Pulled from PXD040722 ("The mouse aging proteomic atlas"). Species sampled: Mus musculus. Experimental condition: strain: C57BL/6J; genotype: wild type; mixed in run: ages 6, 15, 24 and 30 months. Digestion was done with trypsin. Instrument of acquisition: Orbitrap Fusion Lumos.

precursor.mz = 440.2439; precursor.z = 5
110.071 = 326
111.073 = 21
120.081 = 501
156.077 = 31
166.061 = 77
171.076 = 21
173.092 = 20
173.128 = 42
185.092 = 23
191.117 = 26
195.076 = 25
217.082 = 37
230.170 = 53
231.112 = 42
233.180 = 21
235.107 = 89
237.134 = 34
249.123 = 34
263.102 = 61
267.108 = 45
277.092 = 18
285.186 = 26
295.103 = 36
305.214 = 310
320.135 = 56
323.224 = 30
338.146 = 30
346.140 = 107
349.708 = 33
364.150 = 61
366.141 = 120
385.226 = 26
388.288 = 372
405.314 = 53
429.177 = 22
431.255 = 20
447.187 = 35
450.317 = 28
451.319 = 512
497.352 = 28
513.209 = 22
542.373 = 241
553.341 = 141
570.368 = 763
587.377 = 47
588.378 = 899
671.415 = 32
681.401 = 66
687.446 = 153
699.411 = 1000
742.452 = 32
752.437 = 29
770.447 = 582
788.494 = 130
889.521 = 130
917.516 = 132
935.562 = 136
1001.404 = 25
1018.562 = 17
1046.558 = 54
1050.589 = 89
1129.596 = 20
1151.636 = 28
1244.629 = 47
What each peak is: 451.32 (y1) | 588.38 (y2) | 687.45 (y3) | 788.49 (y4) | 935.56 (y5) | 1050.59 (y6) | 1151.64 (y7) | 570.37 (b2) | 699.41 (b3) | 770.45 (b4) | 917.52 (b5) | 1046.56 (b6) | 553.34 (b2-17) | 681.40 (b3-18) | 752.44 (b4-18) | 1129.60 (b7-18) | 1244.63 (b8-18) | 405.31 (a1) | 542.37 (a2) | 671.42 (a3) | 742.45 (a4) | 889.52 (a5) | 1018.56 (a6) | 217.08 (internal TD) | 231.11 (internal FT-18) | 235.11 (internal DF-28) | 237.13 (internal VH) | 249.12 (internal FT) | 263.10 (internal DF) | 267.11 (internal HE) | 320.14 (internal HEA-18) | 338.15 (internal HEA) | 346.14 (internal TDF-18) | 364.15 (internal TDF) | 110.07 (imm H) | 120.08 (imm F) | 305.21 (tag ion) | 111.07 (imm H 13C)
Top candidate: K(tmtpro)HEAFETDFTVHK(tmtpro) (98%)
Theoretical neutral mass: 2196.1824 Da
Precursor mass error: +0.3 ppm
Share of listed intensity explained: 85%
Bond coverage: 11 of 12
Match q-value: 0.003
Measured neutral mass: 2196.183 Da
Stretches of unproven order: K1-H2